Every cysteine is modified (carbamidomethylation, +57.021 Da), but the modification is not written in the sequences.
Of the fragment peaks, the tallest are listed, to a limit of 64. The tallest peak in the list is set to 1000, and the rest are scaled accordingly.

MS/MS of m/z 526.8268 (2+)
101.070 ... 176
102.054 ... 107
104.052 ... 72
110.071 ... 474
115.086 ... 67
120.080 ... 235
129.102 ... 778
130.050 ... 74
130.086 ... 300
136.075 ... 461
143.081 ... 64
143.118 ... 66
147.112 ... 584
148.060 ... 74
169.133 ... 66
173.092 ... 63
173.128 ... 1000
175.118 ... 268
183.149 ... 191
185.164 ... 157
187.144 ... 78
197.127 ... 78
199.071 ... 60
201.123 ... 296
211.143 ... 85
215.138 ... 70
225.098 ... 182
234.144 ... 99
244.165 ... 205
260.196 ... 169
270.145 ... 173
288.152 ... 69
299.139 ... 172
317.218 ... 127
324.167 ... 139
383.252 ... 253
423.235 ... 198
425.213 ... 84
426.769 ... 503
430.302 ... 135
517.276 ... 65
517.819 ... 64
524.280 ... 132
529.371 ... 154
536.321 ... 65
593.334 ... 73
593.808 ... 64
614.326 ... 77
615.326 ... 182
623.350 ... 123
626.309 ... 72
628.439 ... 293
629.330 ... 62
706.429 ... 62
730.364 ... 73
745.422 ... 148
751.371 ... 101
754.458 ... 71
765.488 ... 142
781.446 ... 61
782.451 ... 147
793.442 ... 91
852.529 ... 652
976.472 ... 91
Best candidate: TVSHVVIGLK (very strong, 99%)
Modified residues: none
Molecular formula: C48H85N13O13
Calculated monoisotopic mass: 1051.6390 Da
Intensity explained: 61%
Cleavages seen: 8 of 9
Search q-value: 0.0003
Neutral mass: 1051.639 Da
Order not shown by the fragments: T1-V2
Marked peaks:
101.070 ... 176 ?
102.054 ... 107 ?
104.052 ... 72 ?
110.071 ... 474 H immonium
115.086 ... 67 ?
120.080 ... 235 ?
129.102 ... 778 y1-H2O
130.050 ... 74 ?
130.086 ... 300 y1-NH3
136.075 ... 461 ?
143.081 ... 64 ?
143.118 ... 66 ?
147.112 ... 584 y1
148.060 ... 74 ?
169.133 ... 66 ?
173.092 ... 63 ?
173.128 ... 1000 a2
175.118 ... 268 ?
183.149 ... 191 ?
185.164 ... 157 ?
187.144 ... 78 ?
197.127 ... 78 ?
199.071 ... 60 ?
201.123 ... 296 b2
211.143 ... 85 ?
215.138 ... 70 ?
225.098 ... 182 SH internal
234.144 ... 99 ?
244.165 ... 205 ?
260.196 ... 169 y2
270.145 ... 173 b3-H2O
288.152 ... 69 b3
299.139 ... 172 ?
317.218 ... 127 y3
324.167 ... 139 VSH internal
383.252 ... 253 y7²⁺
423.235 ... 198 VSHV internal
425.213 ... 84 b4
426.769 ... 503 y8²⁺
430.302 ... 135 y4
517.276 ... 65 ?
517.819 ... 64 precursor-H2O²⁺
524.280 ... 132 b5
529.371 ... 154 y5
536.321 ... 65 ?
593.334 ... 73 ?
593.808 ... 64 ?
614.326 ... 77 ?
615.326 ... 182 ?
623.350 ... 123 b6
626.309 ... 72 ?
628.439 ... 293 y6
629.330 ... 62 ?
706.429 ... 62 ?
730.364 ... 73 ?
745.422 ... 148 ?
751.371 ... 101 ?
754.458 ... 71 ?
765.488 ... 142 y7
781.446 ... 61 ?
782.451 ... 147 ?
793.442 ... 91 ?
852.529 ... 652 y8
976.472 ... 91 ?

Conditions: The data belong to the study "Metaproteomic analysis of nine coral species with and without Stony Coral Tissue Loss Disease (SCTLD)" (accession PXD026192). Sample conditions: organism: Dichocoenia stokesii; material: coral nubbin (tissue with skeleton). The proteins were cleaved with trypsin. Spectrometer: Orbitrap Fusion Lumos.